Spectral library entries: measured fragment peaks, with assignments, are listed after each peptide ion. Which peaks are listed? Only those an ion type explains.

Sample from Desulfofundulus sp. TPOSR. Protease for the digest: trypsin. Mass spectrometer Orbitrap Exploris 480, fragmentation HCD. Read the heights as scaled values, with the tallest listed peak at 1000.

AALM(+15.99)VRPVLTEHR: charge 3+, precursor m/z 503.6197
102.056|305 "immonium E"
104.054|247 "immonium M"
110.072|311 "immonium H"
115.087|897 "a2"
143.082|491 "b2"
175.119|962 "y1"
312.181|392 "y2"
339.203|514 "b4-CH4SO"
456.264|220 "y11+++"
542.273|285 "y4"
553.827|584 "y9++"
595.350|602 "y10-CH4SO++"
627.345|1000 "y10++"
651.883|812 "y11-CH4SO++"
683.888|842 "y11++"
719.401|336 "y12++"
851.479|272 "y7"
Estimated confidence: 99%

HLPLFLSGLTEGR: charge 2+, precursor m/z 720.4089
110.072|113 "immonium H"
120.081|20 "immonium F"
175.120|15 "y1"
183.150|22 "LP-CO internal"
211.144|27 "LP internal"
223.156|438 "a2"
232.142|18 "y2"
251.151|537 "b2"
358.216|17 "PLF internal"
471.300|10 "LPLF internal"
595.336|43 "y11++"
632.337|30 "y6"
651.877|21 "y12++"
832.459|51 "y8"
979.527|74 "y9"
1092.612|22 "y10"
1171.650|16 "y11-H2O"
1172.633|21 "y11-NH3"
1189.663|1000 "y11"
1302.751|31 "y12"
Estimated confidence: 99%

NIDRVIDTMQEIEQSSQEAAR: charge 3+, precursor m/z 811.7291
101.072|184 "immonium Q"
102.055|175 "immonium E"
104.053|240 "immonium M"
175.121|228 "y1"
200.140|153 "a2"
215.141|99 "EI-CO internal"
216.101|63 "QS internal"
228.138|82 "b2"
240.099|134 "QE-H2O internal"
243.135|114 "EI internal"
246.156|154 "y2"
258.110|305 "QE internal"
260.106|76 "MQ internal"
317.194|178 "y3"
446.236|183 "y4"
464.251|178 "b8++"
520.767|70 "b9-H2O++"
557.275|80 "y5-NH3"
574.294|146 "y5"
593.800|215 "b10++"
598.334|150 "b5"
658.323|320 "b11++"
661.326|403 "y6"
711.417|393 "b6"
748.362|804 "y7"
826.444|394 "b7"
859.400|147 "y8-NH3"
876.420|664 "y8"
909.478|126 "b8-H2O"
927.494|462 "b8"
988.441|151 "y9-NH3"
1005.463|1000 "y9"
1058.537|574 "b9"
1118.549|347 "y10"
1186.595|238 "b10"
1247.584|209 "y11"
1315.635|429 "b11"
1375.654|76 "y12"
1428.718|114 "b12"
1557.775|92 "b13"
Estimated confidence: 99%

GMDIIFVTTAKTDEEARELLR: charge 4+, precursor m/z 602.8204
104.053|48 "immonium M"
120.081|147 "immonium F"
161.075|548 "a2"
175.120|73 "y1"
189.070|291 "b2"
199.181|90 "II-CO internal"
201.124|330 "VT internal"
219.150|104 "FV-CO internal"
227.176|55 "II internal"
229.118|253 "DI internal"
233.165|149 "IF-CO internal"
247.077|41 "MD internal"
247.146|56 "FV internal"
261.160|156 "IF internal"
304.097|448 "b3"
342.203|192 "DII internal"
360.229|23 "IFV internal"
379.239|127 "y6++"
389.188|89 "a4"
417.182|74 "b4"
443.759|27 "y7++"
461.278|23 "IFVT internal"
489.273|81 "DIIF internal"
508.282|161 "y8++"
511.278|37 "y13+++"
544.957|217 "y14+++"
577.981|220 "y15+++"
616.318|110 "y10++"
627.004|510 "y16+++"
664.701|476 "y17+++"
680.367|177 "y11++"
702.393|82 "y18+++"
715.887|210 "y12++"
740.734|159 "y19+++"
757.890|27 "y13-NH3++"
766.411|366 "y13++"
807.926|28 "y14-H2O++"
808.423|59 "y14-NH3++"
816.934|1000 "y14++"
857.960|47 "y15-NH3++"
866.469|591 "y15++"
931.492|49 "y16-NH3++"
940.003|717 "y16++"
996.547|174 "y17++"
1015.553|34 "y8"
Estimated confidence: 99%

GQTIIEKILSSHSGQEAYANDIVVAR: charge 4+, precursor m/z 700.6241
136.076|737 "immonium Y"
169.062|80 "b2-NH3"
171.114|70 "VA internal"
175.120|158 "y1"
186.088|206 "b2"
230.079|82 "ND internal"
246.158|96 "y2"
287.136|139 "b3"
301.115|107 "AND internal"
345.226|315 "y3"
382.210|109 "b4-H2O"
444.295|1000 "y4"
557.380|447 "y5"
672.408|312 "y6"
769.426|77 "y7-NH3"
786.448|475 "y7"
790.429|147 "b15++"
840.458|87 "y8-NH3"
841.463|92 "y8-NH3 M+1"
854.951|454 "b16++"
857.489|267 "y8"
881.466|90 "b17-H2O++"
881.964|127 "b17-NH3++"
883.529|88 "b8"
890.470|614 "b17++"
971.996|210 "b18++"
1007.517|92 "b19++"
1020.553|118 "y9"
1122.063|165 "b21++"
1122.561|260 "b21++ M+1"
Estimated confidence: 99%

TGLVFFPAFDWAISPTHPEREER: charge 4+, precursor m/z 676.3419
102.056|383 "immonium E"
110.072|158 "immonium H"
120.081|1000 "immonium F"
159.078|153 "b2"
159.092|219 "immonium W"
175.121|230 "y1"
244.166|231 "a3"
272.162|318 "b3"
431.198|332 "PAFD internal"
575.787|216 "y9++"
619.302|533 "y10++"
680.000|281 "y17+++"
711.364|417 "y12++"
757.382|178 "b20+++"
804.404|510 "y13++"
861.909|157 "y14++"
862.416|209 "y14++ M+1"
1019.503|475 "y17++"
Estimated confidence: 99%